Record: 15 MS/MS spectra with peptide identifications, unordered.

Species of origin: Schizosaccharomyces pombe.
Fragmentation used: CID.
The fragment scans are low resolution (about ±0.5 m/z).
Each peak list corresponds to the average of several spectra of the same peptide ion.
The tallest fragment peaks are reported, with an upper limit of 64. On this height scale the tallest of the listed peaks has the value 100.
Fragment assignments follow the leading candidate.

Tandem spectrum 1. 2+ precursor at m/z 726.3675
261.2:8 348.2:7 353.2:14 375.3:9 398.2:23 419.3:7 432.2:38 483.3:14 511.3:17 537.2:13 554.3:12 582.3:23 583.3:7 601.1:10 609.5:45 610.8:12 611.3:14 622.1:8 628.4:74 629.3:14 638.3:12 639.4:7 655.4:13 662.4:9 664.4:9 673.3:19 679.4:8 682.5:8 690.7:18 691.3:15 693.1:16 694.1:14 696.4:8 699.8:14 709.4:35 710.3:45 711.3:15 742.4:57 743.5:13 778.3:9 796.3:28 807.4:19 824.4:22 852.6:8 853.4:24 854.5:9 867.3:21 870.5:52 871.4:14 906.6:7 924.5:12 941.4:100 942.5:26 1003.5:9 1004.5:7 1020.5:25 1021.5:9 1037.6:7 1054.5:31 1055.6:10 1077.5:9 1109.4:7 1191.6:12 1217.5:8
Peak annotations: y(2) (261.2), y(3) (375.3), y(4) (432.2), y(6) (628.4), y(7) (742.4), y(8) (870.5), y(9) (941.4), y(10) (1054.5), y(11) (1217.5), y(11) 2+ (609.5), b(3) (398.2), b(4) (511.3), b(5) (582.3), b(6) (710.3), b(7) (824.4), b(9) (1020.5), b(10) (1077.5), b(11) (1191.6), y(6)-NH3 (611.3), y(8)-NH3 (853.4), y(9)-NH3 (924.5), y(10)-NH3 (1037.6), b(7)-NH3 (807.4), b(9)-NH3 (1003.5), a(4) (483.3), a(5) (554.3), a(6) (682.5), b(5) iso1 (583.3), y(6) iso1 (629.3), b(6) iso1 (711.3), y(7) iso1 (743.5), y(8)-NH3 iso1 (854.5), y(8) iso1 (871.4), y(9) iso1 (942.5), b(9)-NH3 iso1 (1004.5), b(9) iso1 (1021.5), y(10) iso1 (1055.6)
Best hit: YAYLAQNPVGNNK
Confidence: 0.99

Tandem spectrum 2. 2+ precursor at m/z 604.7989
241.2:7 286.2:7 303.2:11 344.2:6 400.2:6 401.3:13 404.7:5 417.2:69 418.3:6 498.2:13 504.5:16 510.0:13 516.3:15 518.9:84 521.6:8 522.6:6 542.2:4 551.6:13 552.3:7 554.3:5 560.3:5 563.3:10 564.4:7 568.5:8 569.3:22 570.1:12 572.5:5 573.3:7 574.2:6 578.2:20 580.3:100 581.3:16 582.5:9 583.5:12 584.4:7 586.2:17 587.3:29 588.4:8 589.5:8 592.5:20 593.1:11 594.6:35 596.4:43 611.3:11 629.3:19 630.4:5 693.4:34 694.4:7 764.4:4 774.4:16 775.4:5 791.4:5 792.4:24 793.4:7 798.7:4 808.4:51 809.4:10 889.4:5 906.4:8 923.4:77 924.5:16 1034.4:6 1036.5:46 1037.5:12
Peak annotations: y(2) (303.2), y(3) (417.2), y(4) (580.3), y(5) (693.4), y(6) (808.4), y(6) 2+ (404.7), y(7) (923.4), y(8) (1036.5), y(8) 2+ (518.9), y(9) 2+ (554.3), b(4) (401.3), b(5) (516.3), b(6) (629.3), b(7) (792.4), b(8) (906.4), b(9) (1034.4), y(3)-NH3 (400.2), y(4)-NH3 (563.3), y(6)-NH3 (791.4), b(5)-H2O (498.2), b(6)-H2O (611.3), b(7)-H2O (774.4), b(8)-NH3 (889.4), a(7) (764.4), y(3) iso1 (418.3), y(4) iso1 (581.3), b(6) iso1 (630.4), y(5) iso1 (694.4), b(7) iso1 (793.4), y(6) iso1 (809.4), y(7) iso1 (924.5), y(8) iso1 (1037.5)
Best hit: TALDDLYNQR
Confidence: 0.99

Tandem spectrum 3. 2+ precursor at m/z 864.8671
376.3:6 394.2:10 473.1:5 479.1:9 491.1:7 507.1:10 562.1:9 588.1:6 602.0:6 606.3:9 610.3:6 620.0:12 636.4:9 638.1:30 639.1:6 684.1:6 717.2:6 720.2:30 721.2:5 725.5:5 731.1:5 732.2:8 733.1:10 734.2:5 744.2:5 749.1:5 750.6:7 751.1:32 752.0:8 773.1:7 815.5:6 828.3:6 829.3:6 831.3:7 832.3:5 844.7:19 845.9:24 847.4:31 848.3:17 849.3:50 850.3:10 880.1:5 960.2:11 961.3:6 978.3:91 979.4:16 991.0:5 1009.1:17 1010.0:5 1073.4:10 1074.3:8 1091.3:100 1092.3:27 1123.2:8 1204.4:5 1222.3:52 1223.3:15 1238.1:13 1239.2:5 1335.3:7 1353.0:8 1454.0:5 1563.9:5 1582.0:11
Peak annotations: y(4) (491.1), y(5) (606.3), y(6) (720.2), y(7) (849.3), y(8) (978.3), y(9) (1091.3), y(10) (1222.3), b(3) (394.2), b(4) (507.1), b(5) (638.1), b(6) (751.1), b(7) (880.1), b(8) (1009.1), b(9) (1123.2), y(4)-H2O (473.1), y(5)-H2O (588.1), y(7)-H2O (831.3), y(8)-H2O (960.2), y(9)-H2O (1073.4), y(10)-H2O (1204.4), b(5)-H2O (620.0), b(6)-H2O (733.1), a(4) (479.1), a(5) (610.3), b(5) iso1 (639.1), y(6) iso1 (721.2), b(6)-H2O iso1 (734.2), b(6) iso1 (752.0), y(7) iso1 (850.3), y(8) iso1 (979.4), b(8) iso1 (1010.0), y(9) iso1 (1092.3), y(10) iso1 (1223.3)
Best hit: YDDLMLEENDDTQK
Confidence: 0.99

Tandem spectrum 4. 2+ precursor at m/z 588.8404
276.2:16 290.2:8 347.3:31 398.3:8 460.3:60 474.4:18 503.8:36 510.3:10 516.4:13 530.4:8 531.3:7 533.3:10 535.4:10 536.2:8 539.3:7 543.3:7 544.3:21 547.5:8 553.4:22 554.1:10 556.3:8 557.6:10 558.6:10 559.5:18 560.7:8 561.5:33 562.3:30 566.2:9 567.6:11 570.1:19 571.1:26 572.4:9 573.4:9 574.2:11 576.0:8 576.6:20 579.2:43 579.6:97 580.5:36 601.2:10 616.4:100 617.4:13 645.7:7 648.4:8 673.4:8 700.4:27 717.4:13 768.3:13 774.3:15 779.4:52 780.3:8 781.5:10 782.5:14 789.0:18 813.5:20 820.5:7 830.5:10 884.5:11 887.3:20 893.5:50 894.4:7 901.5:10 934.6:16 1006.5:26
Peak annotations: y(2) (276.2), y(3) (347.3), y(4) (460.3), y(5) (559.5), y(6) (616.4), y(7) (779.4), y(8) (893.5), y(9) (1006.5), y(9) 2+ (503.8), y(10) 2+ (539.3), b(4) (398.3), b(5) (561.5), b(7) (717.4), b(8) (830.5), b(9) (901.5), b(5)-H2O (543.3), b(5)-NH3 (544.3), b(7)-NH3 (700.4), b(8)-NH3 (813.5), b(9)-NH3 (884.5), precursor-H2O 2+ (579.6), y(6) iso1 (617.4), y(7) iso1 (780.3), y(8) iso1 (894.4)
Best hit: VALNYGVLATR
Confidence: 0.99

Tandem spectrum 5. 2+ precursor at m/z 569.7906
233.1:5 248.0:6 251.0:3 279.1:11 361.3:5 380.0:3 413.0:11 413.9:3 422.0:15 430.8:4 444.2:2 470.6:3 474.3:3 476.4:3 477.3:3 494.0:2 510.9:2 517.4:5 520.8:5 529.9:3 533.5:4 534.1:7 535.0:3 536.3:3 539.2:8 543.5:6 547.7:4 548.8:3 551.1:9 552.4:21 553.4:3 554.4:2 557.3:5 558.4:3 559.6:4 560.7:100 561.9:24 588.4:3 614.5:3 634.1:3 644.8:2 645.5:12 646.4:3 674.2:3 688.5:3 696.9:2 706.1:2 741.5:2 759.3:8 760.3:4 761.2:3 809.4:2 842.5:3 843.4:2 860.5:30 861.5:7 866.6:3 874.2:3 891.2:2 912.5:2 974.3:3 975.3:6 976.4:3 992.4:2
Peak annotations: y(2) (248.0), y(3) (361.3), y(4) (474.3), y(5) (588.4), y(6) (645.5), y(7) (759.3), y(8) (860.5), b(2) (279.1), b(3) (380.0), b(4) (494.0), b(5) (551.1), b(9) (992.4), y(8)-H2O (842.5), y(8)-H2O 2+ (422.0), b(5)-NH3 (534.1), a(2) (251.0), precursor-H2O 2+ (560.7), b(5)-NH3 iso1 (535.0), y(6) iso1 (646.4), y(8) iso1 (861.5)
Best hit: YDTNGNLLTK
Confidence: 0.99

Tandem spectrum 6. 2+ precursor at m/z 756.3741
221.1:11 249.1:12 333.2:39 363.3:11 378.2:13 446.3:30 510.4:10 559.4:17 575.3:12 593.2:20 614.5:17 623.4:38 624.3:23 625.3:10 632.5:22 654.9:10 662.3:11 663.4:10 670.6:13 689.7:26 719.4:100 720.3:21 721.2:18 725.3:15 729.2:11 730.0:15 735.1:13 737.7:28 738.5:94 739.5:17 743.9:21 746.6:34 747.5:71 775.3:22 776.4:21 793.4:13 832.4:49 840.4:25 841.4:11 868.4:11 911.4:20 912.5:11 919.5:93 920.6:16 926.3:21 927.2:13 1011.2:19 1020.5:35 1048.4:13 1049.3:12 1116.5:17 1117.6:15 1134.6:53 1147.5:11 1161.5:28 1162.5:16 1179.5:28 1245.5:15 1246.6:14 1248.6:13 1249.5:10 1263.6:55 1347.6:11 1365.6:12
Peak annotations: y(3) (333.2), y(4) (446.3), y(5) (559.4), y(6) (719.4), y(7) (832.4), y(8) (919.5), y(9) (1020.5), y(10) (1134.6), y(11) (1263.6), y(11) 2+ (632.5), b(2) (249.1), b(3) (378.2), b(5) (593.2), b(7) (793.4), b(10) (1179.5), b(12) (1365.6), y(11)-H2O 2+ (623.4), b(5)-H2O (575.3), b(6)-H2O (662.3), b(7)-H2O (775.3), b(9)-H2O (1048.4), b(10)-H2O (1161.5), b(12)-H2O (1347.6), a(2) (221.1), precursor-H2O 2+ (747.5), y(6) iso1 (720.3), y(8) iso1 (920.6), b(10)-H2O iso1 (1162.5)
Best hit: TFENTSLC[Carbamidomethyl]ILGEK
Confidence: 0.99

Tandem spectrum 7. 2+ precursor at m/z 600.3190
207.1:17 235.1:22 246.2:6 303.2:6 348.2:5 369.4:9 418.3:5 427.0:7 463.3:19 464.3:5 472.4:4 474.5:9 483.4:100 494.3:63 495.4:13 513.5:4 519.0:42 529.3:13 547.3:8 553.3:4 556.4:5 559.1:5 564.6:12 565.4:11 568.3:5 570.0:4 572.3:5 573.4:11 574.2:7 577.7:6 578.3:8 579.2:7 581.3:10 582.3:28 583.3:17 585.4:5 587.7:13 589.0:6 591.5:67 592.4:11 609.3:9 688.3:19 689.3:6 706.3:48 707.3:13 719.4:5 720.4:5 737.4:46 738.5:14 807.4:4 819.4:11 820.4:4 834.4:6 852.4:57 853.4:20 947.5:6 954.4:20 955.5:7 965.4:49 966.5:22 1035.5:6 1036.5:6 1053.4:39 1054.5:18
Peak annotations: y(2) (246.2), y(4) (494.3), y(5) (609.3), y(6) (737.4), y(6) 2+ (369.4), y(7) (852.4), y(8) (965.4), y(8) 2+ (483.4), y(9) 2+ (519.0), b(2) (235.1), b(3) (348.2), b(4) (463.3), b(6) (706.3), b(7) (807.4), b(8) (954.4), b(9) (1053.4), y(6)-H2O (719.4), y(7)-H2O (834.4), y(8)-H2O (947.5), b(6)-H2O (688.3), b(9)-H2O (1035.5), a(2) (207.1), precursor-H2O 2+ (591.5), b(4) iso1 (464.3), y(4) iso1 (495.4), b(6) iso1 (707.3), y(6) iso1 (738.5), y(7) iso1 (853.4), b(8) iso1 (955.5), y(8) iso1 (966.5), b(9) iso1 (1054.5)
Best hit: YALDKDTFVK
Confidence: 0.99

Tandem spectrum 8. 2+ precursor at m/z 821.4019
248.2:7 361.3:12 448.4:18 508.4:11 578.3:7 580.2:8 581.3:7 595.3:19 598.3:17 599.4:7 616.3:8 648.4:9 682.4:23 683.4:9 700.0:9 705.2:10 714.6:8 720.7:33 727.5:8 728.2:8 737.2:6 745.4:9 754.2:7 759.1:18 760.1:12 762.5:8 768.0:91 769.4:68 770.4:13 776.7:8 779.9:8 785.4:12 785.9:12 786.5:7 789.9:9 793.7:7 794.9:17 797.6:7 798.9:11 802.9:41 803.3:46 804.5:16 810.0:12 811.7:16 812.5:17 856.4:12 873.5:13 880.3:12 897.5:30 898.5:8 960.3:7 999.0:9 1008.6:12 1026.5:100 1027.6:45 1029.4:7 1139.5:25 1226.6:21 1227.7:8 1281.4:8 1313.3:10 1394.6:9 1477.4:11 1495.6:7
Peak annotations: y(2) (248.2), y(3) (361.3), y(4) (508.4), y(5) (595.3), y(6) (682.4), y(7) (769.4), y(8) (897.5), y(9) (1026.5), y(10) (1139.5), y(11) (1226.6), y(13) 2+ (714.6), b(6) (616.3), b(7) (745.4), b(8) (873.5), b(9) (960.3), b(13) (1394.6), b(14) (1495.6), y(5)-NH3 (578.3), y(12)-H2O 2+ (648.4), b(6)-H2O (598.3), b(8)-NH3 (856.4), b(10)-H2O (1029.4), precursor-H2O 2+ (812.5), y(6) iso1 (683.4), y(7) iso1 (770.4), y(8) iso1 (898.5), y(9) iso1 (1027.6), y(11) iso1 (1227.7)
Best hit: VDNSSIEQSSSFLTK
Confidence: 0.99

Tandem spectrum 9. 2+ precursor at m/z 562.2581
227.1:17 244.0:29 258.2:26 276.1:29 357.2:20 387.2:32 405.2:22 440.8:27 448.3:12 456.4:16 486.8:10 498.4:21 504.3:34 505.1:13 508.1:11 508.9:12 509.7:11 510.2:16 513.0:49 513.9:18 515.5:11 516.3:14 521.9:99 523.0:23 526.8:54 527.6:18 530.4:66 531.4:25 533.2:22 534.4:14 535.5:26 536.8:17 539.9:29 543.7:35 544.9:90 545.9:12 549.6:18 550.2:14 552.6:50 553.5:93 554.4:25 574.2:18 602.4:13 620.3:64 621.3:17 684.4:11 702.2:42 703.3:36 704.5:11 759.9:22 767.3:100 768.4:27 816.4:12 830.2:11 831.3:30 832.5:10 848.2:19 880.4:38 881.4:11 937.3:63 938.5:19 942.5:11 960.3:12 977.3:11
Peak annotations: y(2) (276.1), y(3) (405.2), y(4) (533.2), y(5) (620.3), y(6) (767.3), y(7) (880.4), y(7) 2+ (440.8), y(8) (937.3), b(2) (244.0), b(3) (357.2), b(4) (504.3), b(8) (977.3), y(3)-H2O (387.2), b(7)-NH3 (831.3), precursor-H2O 2+ (553.5), b(4) iso1 (505.1), y(5) iso1 (621.3), y(6) iso1 (768.4), y(7) iso1 (881.4)
Best hit: WGIM[Oxidation]SQEEK
Confidence: 0.99

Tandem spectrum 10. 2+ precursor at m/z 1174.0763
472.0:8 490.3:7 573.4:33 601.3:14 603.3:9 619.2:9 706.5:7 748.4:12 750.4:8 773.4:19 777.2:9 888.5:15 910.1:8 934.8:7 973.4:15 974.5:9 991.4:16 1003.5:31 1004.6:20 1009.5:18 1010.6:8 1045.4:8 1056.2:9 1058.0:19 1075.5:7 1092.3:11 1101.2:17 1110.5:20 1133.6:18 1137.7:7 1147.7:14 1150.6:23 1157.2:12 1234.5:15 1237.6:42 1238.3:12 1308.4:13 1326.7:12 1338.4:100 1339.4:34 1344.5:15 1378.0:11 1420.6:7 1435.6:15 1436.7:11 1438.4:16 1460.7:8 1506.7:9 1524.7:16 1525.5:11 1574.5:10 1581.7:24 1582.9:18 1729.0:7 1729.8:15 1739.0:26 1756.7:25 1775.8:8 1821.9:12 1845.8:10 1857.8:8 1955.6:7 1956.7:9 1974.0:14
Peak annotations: y(5) (573.4), y(7) (773.4), y(8) (888.5), y(9) (1003.5), y(10) (1150.6), y(11) (1237.6), y(12) (1338.4), y(14) (1524.7), y(15) (1581.7), y(16) (1729.0), y(17) (1857.8), b(5) (490.3), b(10) (1009.5), b(11) (1110.5), b(13) (1344.5), b(18) (1845.8), b(19) (1974.0), y(10)-NH3 (1133.6), y(13)-NH3 (1420.6), y(14)-H2O (1506.7), y(20)-H2O 2+ (1058.0), b(6)-H2O (601.3), b(7)-H2O (748.4), b(10)-H2O (991.4), b(13)-H2O (1326.7), b(6) or y(11) 2+ (619.2), y(9) iso1 (1004.6), b(10) iso1 (1010.6), y(12) iso1 (1339.4), y(14) iso1 (1525.5)
Best hit: TLFGAEFGSVTSFDDTVAQNLK
Confidence: 0.99

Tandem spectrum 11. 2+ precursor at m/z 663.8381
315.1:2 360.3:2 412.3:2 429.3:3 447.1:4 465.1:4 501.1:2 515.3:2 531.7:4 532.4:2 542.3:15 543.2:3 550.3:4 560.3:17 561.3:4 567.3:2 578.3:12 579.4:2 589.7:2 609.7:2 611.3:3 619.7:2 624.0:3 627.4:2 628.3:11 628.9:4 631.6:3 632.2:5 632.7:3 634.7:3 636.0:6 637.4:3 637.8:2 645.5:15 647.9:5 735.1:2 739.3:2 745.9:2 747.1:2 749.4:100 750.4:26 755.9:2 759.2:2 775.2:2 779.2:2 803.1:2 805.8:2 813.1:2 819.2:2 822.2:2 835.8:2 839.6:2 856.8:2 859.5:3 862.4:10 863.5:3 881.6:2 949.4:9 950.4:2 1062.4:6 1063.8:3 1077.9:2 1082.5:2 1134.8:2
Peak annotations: y(6) (749.4), y(7) (862.4), y(8) (949.4), y(9) (1062.4), y(9) 2+ (531.7), b(4) (465.1), b(5) (578.3), b(4)-H2O (447.1), b(5)-H2O (560.3), b(8)-H2O (859.5), a(5) (550.3), b(5)-H2O iso1 (561.3), b(5) iso1 (579.4), y(6) iso1 (750.4), y(7) iso1 (863.5), y(8) iso1 (950.4)
Best hit: YTLSLPSDQFR
Confidence: 0.90

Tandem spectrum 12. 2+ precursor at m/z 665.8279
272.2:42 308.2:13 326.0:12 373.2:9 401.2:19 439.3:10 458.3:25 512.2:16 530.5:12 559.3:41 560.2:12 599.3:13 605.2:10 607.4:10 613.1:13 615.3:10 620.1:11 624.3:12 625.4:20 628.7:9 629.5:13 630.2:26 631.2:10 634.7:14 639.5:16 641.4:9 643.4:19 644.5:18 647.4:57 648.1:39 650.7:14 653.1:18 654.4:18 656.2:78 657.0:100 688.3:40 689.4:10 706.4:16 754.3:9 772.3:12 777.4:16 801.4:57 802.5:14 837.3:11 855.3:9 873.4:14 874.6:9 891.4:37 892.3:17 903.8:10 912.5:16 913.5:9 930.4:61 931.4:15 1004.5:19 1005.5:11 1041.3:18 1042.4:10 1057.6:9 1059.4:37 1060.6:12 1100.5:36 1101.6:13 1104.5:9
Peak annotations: y(2) (272.2), y(4) (458.3), y(5) (559.3), y(6) (688.3), y(7) (801.4), y(8) (930.4), y(10) (1100.5), b(6) (643.4), b(7) (772.3), b(8) (873.4), b(10) (1059.4), b(5)-H2O (512.2), b(6)-H2O (625.4), b(7)-H2O (754.3), b(8)-H2O (855.3), a(4) (373.2), b(4) or y(3) (401.2), y(11) 2+ or a(6) (615.3), b(9)-H2O or y(8)-H2O (912.5), precursor-H2O 2+ (657.0), y(5) iso1 (560.2), y(6) iso1 (689.4), y(7) iso1 (802.5), b(8) iso1 (874.6), y(8) iso1 (931.4), b(10) iso1 (1060.6), y(10) iso1 (1101.6)
Best hit: TEGLELETGEPR
Confidence: 0.99

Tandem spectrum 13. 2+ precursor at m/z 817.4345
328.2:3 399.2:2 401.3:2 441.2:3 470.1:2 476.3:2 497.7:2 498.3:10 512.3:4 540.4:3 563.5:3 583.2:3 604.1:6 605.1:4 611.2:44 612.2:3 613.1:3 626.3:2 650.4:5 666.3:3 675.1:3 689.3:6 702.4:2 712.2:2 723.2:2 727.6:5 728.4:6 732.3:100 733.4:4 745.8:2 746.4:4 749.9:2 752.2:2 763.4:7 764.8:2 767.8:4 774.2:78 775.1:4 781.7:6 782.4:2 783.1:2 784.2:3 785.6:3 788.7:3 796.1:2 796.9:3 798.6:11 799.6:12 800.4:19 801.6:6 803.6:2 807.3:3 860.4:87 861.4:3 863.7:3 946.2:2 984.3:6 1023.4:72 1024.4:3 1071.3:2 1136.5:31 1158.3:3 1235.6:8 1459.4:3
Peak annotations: y(4) (476.3), y(6) (650.4), y(7) (763.4), y(8) (860.4), y(9) (1023.4), y(9) 2+ (512.3), y(10) (1136.5), y(11) (1235.6), y(13) 2+ (732.3), b(4) (399.2), b(5) (498.3), b(6) (611.2), b(7) (774.2), a(5) (470.1), a(6) (583.2), b(6) iso1 (612.2), b(7) iso1 (775.1), y(8) iso1 (861.4), y(9) iso1 (1024.4)
Best hit: VAPMVLYPISSTEAR
Confidence: 0.99

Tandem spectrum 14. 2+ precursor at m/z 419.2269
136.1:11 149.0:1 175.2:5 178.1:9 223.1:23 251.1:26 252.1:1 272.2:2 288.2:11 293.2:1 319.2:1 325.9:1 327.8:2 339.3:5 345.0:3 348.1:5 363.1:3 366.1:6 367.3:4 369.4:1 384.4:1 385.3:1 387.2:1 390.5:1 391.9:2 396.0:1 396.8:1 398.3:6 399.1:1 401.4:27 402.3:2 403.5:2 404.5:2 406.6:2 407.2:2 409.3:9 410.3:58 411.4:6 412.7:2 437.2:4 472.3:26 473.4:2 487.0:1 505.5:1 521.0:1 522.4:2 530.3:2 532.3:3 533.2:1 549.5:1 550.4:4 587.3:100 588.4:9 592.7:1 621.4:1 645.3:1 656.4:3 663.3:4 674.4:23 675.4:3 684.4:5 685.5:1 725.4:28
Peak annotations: y(1) (175.2), y(2) (288.2), y(3) (401.4), y(4) (472.3), y(5) (587.3), y(6) (674.4), b(2) (251.1), b(3) (366.1), b(4) (437.2), b(6) (663.3), y(6)-H2O (656.4), b(3)-H2O (348.1), b(5)-H2O (532.3), a(2) (223.1), precursor-H2O 2+ (410.3), y(3) iso1 (402.3), y(4) iso1 (473.4), b(5)-H2O iso1 (533.2), y(5) iso1 (588.4), y(6) iso1 (675.4)
Best hit: YSDALLR
Confidence: 0.99

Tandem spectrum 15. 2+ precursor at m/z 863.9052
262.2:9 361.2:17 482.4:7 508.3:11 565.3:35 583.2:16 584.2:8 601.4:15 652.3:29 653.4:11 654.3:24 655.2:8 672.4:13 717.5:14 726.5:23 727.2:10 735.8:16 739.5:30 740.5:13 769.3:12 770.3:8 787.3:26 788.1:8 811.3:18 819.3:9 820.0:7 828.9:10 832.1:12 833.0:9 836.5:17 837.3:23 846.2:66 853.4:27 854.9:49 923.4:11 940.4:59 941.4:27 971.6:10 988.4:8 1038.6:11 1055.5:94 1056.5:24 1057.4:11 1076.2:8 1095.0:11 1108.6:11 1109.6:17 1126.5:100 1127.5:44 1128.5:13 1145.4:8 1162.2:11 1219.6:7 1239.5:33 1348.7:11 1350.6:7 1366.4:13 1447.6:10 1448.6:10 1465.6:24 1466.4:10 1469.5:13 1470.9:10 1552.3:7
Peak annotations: y(2) (262.2), y(3) (361.2), y(4) (508.3), y(5) (565.3), y(6) (652.3), y(7) (739.5), y(8) (853.4), y(9) (940.4), y(10) (1055.5), y(11) (1126.5), y(12) (1239.5), y(14) 2+ (735.8), b(5) (601.4), b(6) (672.4), b(7) (787.3), b(9) (988.4), b(12) (1219.6), b(14) (1465.6), y(9)-NH3 (923.4), y(13)-H2O (1350.6), y(14)-H2O 2+ (726.5), b(5)-H2O (583.2), b(6)-H2O (654.3), b(7)-H2O (769.3), b(11)-NH3 (1145.4), b(14)-H2O (1447.6), b(14)-NH3 (1448.6), precursor-H2O 2+ (854.9), b(5)-H2O iso1 (584.2), y(6) iso1 (653.4), b(6)-H2O iso1 (655.2), y(7) iso1 (740.5), y(9) iso1 (941.4), y(10) iso1 (1056.5), y(11) iso1 (1127.5), b(14) iso1 (1466.4)
Best hit: WATELADSNSSGFVSR
Confidence: 0.99